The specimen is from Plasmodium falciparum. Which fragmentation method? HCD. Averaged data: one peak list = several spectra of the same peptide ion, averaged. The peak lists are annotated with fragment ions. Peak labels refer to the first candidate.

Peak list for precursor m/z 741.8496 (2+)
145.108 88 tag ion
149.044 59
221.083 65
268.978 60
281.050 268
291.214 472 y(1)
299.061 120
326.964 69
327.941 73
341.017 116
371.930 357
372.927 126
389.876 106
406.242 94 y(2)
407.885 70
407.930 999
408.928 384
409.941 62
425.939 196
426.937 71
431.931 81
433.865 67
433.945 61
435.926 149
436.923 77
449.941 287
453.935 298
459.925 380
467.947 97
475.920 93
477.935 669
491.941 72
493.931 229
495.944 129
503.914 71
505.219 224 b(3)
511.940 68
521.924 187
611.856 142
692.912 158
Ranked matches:
* (+144.10)-NMDANC(+57.02)NIDK(+144.10), 90%
Matched intensity: 12%
Bond coverage: 3 of 9
Residues whose order the peaks leave open: N1-D3, A4-I8